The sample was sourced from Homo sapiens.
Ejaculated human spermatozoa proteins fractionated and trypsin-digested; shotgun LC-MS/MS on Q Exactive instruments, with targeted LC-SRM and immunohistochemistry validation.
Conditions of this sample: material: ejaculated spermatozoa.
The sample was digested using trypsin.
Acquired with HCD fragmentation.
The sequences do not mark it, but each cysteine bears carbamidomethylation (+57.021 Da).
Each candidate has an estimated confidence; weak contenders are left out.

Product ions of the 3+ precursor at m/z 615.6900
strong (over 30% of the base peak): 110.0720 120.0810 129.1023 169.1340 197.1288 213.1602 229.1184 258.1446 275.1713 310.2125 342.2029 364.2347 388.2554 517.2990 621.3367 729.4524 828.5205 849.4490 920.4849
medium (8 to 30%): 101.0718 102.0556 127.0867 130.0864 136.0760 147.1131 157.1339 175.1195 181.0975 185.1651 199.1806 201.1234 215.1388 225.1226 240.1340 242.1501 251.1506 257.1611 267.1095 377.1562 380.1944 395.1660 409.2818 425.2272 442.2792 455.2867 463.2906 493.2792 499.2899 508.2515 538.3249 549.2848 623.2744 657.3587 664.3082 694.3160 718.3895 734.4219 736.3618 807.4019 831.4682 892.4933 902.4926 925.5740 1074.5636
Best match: ILHEQLDAPVLVEIQK [confident, 99%]
Explained intensity: 77%
Cleavages seen: 12 of 15
Precursor neutral mass: 1844.048 Da
Order not shown by the fragments: I1-H3, L11-V12
Interpreted peaks: {"101.0718": "Imm-Q", "102.0556": "Imm-E", "110.0720": "Imm-H", "129.1023": "y1-H2O", "130.0864": "y1-NH3", "147.1131": "y1", "169.1340": "PV-CO internal", "185.1651": "VL-CO internal", "197.1288": "PV internal", "199.1806": "a2", "201.1234": "LD-CO internal", "213.1602": "VL internal", "229.1184": "LD internal", "242.1501": "QL internal", "251.1506": "LH internal", "257.1611": "y2-H2O", "258.1446": "y2-NH3", "267.1095": "HE internal", "275.1713": "y2", "310.2125": "PVL internal", "342.2029": "LVE internal", "364.2347": "b3", "377.1562": "HEQ-H2O internal", "380.1944": "LHE internal", "388.2554": "y3", "395.1660": "HEQ internal", "409.2818": "PVLV internal", "425.2272": "b7++", "455.2867": "LVEI internal", "463.2906": "y8++", "493.2792": "b4", "499.2899": "y4-H2O", "508.2515": "LHEQ internal", "517.2990": "y4", "538.3249": "PVLVE internal", "621.3367": "b5", "729.4524": "y6", "734.4219": "b6", "828.5205": "y7", "849.4490": "b7", "892.4933": "a8", "920.4849": "b8", "925.5740": "y8"}